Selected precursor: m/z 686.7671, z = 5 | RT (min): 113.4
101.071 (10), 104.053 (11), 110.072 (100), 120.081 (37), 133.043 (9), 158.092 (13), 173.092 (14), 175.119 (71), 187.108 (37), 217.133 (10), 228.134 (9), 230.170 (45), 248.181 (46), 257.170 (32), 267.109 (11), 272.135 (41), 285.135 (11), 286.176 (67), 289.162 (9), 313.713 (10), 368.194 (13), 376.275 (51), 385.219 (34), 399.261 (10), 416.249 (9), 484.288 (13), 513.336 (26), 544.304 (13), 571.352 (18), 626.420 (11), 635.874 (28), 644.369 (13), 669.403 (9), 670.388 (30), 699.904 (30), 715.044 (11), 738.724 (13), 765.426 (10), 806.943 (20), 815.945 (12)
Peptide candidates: {"(+229.16)-K(+229.16)PEVTQEQMTVFHEALAC(+57.02)MDLHK(+229.16)": "fairly confident, 90%"}
Modified residues: a TMT 6/10/11-plex tag on the N-terminus, a TMT 6/10/11-plex tag on K1, carbamidomethylation on C18 and a TMT 6/10/11-plex tag on K23; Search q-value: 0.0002; Stretches of unproven order: K1-Q6, V11-E14, L16-D20
Interpreted peaks:
- Imm-Q, 101.071
- Imm-M, 104.053
- Imm-H, 110.072
- Imm-F, 120.081
- Imm-C(cam), 133.043
- tag ion, 230.170
- y2 2+, 257.170
- internal HE, 267.109
- internal FH, 285.135
- y3 2+, 313.713
- y1, 376.275
- y2, 513.336
- b6 2+, 571.352
- y3, 626.420
- b7 2+, 635.874
- b8 2+, 699.904
- b14 3+, 715.044
- b15 3+, 738.724
- b9 2+, 765.426
- b10-H2O 2+, 806.943
- b10 2+, 815.945

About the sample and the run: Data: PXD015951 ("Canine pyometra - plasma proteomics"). The sample was obtained from Canis lupus familiaris. Sample details: material: blood plasma. The digestion used trypsin. Measured on Q Exactive Plus.